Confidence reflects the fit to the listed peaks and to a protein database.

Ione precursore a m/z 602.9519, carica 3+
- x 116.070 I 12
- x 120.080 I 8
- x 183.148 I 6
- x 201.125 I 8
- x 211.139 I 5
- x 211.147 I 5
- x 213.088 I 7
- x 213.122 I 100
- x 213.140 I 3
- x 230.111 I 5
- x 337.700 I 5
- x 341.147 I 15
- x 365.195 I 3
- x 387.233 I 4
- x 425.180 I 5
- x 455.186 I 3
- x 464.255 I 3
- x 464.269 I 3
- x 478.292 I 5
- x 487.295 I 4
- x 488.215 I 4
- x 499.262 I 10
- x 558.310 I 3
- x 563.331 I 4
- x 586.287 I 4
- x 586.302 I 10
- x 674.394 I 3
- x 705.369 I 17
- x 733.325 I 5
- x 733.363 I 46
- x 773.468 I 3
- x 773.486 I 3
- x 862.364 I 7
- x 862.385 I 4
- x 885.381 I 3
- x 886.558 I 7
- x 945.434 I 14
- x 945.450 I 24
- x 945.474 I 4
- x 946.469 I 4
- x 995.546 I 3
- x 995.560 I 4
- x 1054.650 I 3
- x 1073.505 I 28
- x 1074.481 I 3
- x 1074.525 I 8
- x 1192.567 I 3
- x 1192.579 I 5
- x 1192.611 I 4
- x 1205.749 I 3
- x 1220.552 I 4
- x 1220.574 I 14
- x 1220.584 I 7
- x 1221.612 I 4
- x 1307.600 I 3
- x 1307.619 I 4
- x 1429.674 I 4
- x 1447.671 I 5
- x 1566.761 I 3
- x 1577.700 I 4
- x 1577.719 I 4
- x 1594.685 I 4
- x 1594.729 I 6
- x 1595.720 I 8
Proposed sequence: DLNRSFPDQFSTGEPP [secure, 99%]
Modified residues: none | Theoretical neutral mass: 1805.8220 Da | Mass error: +6.5 ppm | Intensity explained: 67% | Cleavages seen: 10 of 15 | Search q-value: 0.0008 | Protein: Carboxypeptidase D (CPD, O75976) | Residues: 215-230 | Taxon: Homo sapiens
Peak labels:
- x 116.070 I 12 annotation y1+
- x 120.080 I 8 annotation imm F
- x 183.148 I 6 annotation unassigned
- x 201.125 I 8 annotation a2+
- x 211.139 I 5 annotation unassigned
- x 211.147 I 5 annotation unassigned
- x 213.088 I 7 annotation internal PD
- x 213.122 I 100 annotation y2+
- x 213.140 I 3 annotation unassigned
- x 230.111 I 5 annotation unassigned
- x 337.700 I 5 annotation unassigned
- x 341.147 I 15 annotation internal PDQ
- x 365.195 I 3 annotation unassigned
- x 387.233 I 4 annotation unassigned
- x 425.180 I 5 annotation unassigned
- x 455.186 I 3 annotation unassigned
- x 464.255 I 3 annotation unassigned
- x 464.269 I 3 annotation unassigned
- x 478.292 I 5 annotation unassigned
- x 487.295 I 4 annotation unassigned
- x 488.215 I 4 annotation internal FPDQ
- x 499.262 I 10 annotation b4+
- x 558.310 I 3 annotation unassigned
- x 563.331 I 4 annotation unassigned
- x 586.287 I 4 annotation b5+
- x 586.302 I 10 annotation unassigned
- x 674.394 I 3 annotation unassigned
- x 705.369 I 17 annotation a6+
- x 733.325 I 5 annotation b13++
- x 733.363 I 46 annotation b6+
- x 773.468 I 3 annotation unassigned
- x 773.486 I 3 annotation unassigned
- x 862.364 I 7 annotation unassigned
- x 862.385 I 4 annotation y8+
- x 885.381 I 3 annotation unassigned
- x 886.558 I 7 annotation unassigned
- x 945.434 I 14 annotation unassigned
- x 945.450 I 24 annotation b8+
- x 945.474 I 4 annotation unassigned
- x 946.469 I 4 annotation b8+ iso1
- x 995.546 I 3 annotation unassigned
- x 995.560 I 4 annotation unassigned
- x 1054.650 I 3 annotation unassigned
- x 1073.505 I 28 annotation b9+
- x 1074.481 I 3 annotation y10+
- x 1074.525 I 8 annotation b9+ iso1
- x 1192.567 I 3 annotation unassigned
- x 1192.579 I 5 annotation a10+
- x 1192.611 I 4 annotation unassigned
- x 1205.749 I 3 annotation unassigned
- x 1220.552 I 4 annotation unassigned
- x 1220.574 I 14 annotation b10+
- x 1220.584 I 7 annotation unassigned
- x 1221.612 I 4 annotation unassigned
- x 1307.600 I 3 annotation b11+
- x 1307.619 I 4 annotation unassigned
- x 1429.674 I 4 annotation unassigned
- x 1447.671 I 5 annotation b13-H2O+
- x 1566.761 I 3 annotation unassigned
- x 1577.700 I 4 annotation b14-NH3+
- x 1577.719 I 4 annotation unassigned
- x 1594.685 I 4 annotation unassigned
- x 1594.729 I 6 annotation b14+
- x 1595.720 I 8 annotation b14+ iso1

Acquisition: Sample species: Homo sapiens. Sample details: run type: fraction series; strain: IHW09061; material: HLA-homozygous B lymphoblastoid cells; medium: RPMI with 15% fetal bovine serum and sodium pyruvate; extract: HLA-DQ-bound peptides (SPVL3 antibody affinity eluate); fraction: RP-HPLC fraction 21. Digestion protocol: none (no protease). Instrument = TripleTOF 5600.